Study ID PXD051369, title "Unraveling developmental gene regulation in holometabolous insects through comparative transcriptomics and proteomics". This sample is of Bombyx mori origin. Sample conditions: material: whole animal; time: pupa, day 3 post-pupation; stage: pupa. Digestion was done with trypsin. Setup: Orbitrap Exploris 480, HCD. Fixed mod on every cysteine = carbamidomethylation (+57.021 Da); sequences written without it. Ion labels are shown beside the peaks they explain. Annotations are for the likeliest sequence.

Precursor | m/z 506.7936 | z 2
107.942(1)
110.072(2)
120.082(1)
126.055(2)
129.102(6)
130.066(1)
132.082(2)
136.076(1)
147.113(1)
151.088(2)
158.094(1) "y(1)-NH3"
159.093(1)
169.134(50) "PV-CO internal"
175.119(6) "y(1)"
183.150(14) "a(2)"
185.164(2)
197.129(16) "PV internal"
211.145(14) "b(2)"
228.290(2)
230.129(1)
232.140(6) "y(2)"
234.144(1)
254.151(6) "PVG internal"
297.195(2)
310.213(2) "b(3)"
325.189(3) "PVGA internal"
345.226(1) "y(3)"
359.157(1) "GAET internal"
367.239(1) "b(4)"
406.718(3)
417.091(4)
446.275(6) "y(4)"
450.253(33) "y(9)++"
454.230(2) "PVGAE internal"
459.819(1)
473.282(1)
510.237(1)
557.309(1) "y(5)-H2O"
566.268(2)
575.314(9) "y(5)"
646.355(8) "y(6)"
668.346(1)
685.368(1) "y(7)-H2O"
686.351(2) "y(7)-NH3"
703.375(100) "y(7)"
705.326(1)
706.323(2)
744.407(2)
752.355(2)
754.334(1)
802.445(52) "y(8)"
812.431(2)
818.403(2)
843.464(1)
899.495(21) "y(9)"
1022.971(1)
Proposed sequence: IPVGAETLGR
Est. probability: 99%
Close rivals: nothing close
PTMs: none
Chemical formula: C44H77N13O14
Precursor error: +1.3 ppm
Intensity explained: 87%
Bond coverage: 9 of 9
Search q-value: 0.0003
Neutral mass: 1011.573 Da